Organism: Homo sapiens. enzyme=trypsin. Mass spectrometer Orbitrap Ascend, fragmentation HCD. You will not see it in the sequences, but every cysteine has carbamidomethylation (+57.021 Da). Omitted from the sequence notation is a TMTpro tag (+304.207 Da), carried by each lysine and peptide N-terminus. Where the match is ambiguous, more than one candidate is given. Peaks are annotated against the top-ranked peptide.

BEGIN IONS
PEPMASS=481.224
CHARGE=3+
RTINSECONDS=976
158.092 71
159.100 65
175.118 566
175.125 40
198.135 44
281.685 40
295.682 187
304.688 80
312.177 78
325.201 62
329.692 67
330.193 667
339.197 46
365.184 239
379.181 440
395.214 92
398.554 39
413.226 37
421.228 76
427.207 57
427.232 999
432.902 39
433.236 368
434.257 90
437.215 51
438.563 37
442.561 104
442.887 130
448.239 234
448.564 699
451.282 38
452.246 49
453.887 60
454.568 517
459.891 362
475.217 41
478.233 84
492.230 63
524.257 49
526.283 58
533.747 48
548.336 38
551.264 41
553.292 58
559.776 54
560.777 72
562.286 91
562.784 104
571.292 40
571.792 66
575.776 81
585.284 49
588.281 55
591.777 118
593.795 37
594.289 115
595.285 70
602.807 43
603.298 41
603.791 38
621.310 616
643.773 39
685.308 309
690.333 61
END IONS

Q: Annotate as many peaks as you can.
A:
y_1 +R 175.118
y_2 +H 312.177
y_5 +PEM(ox) 685.308
b_1 +E 434.257
b_2++ +R 295.682
b_3++ +S(ph) 379.181
b_5++ +PE 492.230
y_1-NH3 158.092
y_3-CH4SO 395.214
y_4-CH4SO 524.257
y_5-CH4SO 621.310
b_3-H3PO4++ 330.193
b_7-H3PO4++ 585.284
precursor-H3PO4+++ 448.564
precursor-CH4SO+++ 459.891
precursor-H2O+++ 475.217

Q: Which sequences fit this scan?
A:
#1 ERS(ph)PEM(ox)HR (secure)

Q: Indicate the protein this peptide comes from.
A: Transmembrane and coiled-coil domains protein 2 (TMCC2, O75069), residues 124 to 131.

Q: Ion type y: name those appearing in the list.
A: y1, y2 and y5.